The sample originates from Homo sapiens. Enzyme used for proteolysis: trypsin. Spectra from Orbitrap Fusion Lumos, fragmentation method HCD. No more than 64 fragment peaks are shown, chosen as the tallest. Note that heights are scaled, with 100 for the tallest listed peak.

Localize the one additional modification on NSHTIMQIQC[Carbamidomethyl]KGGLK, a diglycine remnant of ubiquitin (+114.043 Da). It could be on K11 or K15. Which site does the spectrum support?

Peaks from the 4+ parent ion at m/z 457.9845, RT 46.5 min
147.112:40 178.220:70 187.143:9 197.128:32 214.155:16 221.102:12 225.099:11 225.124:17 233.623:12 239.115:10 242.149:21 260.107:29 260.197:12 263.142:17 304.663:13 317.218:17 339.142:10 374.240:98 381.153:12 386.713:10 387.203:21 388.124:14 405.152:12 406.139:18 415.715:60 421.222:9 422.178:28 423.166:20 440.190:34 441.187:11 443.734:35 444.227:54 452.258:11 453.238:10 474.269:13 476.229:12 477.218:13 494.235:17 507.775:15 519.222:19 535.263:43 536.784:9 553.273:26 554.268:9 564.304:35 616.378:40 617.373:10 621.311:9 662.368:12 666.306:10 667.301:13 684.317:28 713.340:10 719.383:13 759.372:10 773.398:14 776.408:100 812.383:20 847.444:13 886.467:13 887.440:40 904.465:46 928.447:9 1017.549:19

The modification sits at K11, so the peptide is NSHTIMQIQC[Carbamidomethyl]K[GG]GGLK. Modification at K11 explains y1 at 147.112, y2 at 260.197 and y3 at 317.218; modification at K15 does not.

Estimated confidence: 99%
Fragment matches: 147.11 is y1, 214.16 is int(QI-CO), 221.10 is int(HT-H2O), 225.10 is int(SH), 239.12 is int(HT), 242.15 is int(QI), 260.11 is int(MQ), 260.20 is y2, 317.22 is y3, 339.14 is b3, 374.24 is y4, 422.18 is b4-H2O, 423.17 is b4-NH3, 440.19 is b4, 444.23 is y7-NH3++, 535.26 is b5-H2O, 553.27 is b5, 616.38 is y5, 666.31 is b6-H2O, 684.32 is b6, 776.41 is y6, 887.44 is y7-NH3, 904.47 is y7, 1017.55 is y8